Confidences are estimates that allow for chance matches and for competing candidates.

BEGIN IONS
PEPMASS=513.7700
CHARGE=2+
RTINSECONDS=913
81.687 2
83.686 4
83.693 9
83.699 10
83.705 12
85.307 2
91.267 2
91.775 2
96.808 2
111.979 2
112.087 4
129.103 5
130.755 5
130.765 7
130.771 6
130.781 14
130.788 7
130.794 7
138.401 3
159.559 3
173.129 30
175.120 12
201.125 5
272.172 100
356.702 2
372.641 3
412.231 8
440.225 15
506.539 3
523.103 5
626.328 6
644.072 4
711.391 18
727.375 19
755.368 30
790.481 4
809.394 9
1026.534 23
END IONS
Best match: TVDGPREPR (confidence 98%)
Formula: C42H71N15O15; Bonds covered: 5 of 8; Observed mass: 1025.525 Da; Stretches of unproven order: T1-V2, G4-R6
Fragment ions:
m/z 112.087: imm R-NH3
m/z 173.129: a2+
m/z 175.120: y1+
m/z 201.125: b2+
m/z 272.172: y2+
m/z 440.225: int. GPRE
m/z 626.328: b6+
m/z 711.391: y6+
m/z 727.375: a7+
m/z 755.368: b7+
m/z 809.394: y7-NH3+
m/z 1026.534: p+

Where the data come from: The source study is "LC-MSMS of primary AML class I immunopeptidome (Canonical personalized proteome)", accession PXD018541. Sample: Homo sapiens. The sample: material: leukemic blasts; clinical group: acute myeloid leukemia; extract: MHC class I peptides. Which protease was used? None; the peptides were measured undigested. Run on Q Exactive HF.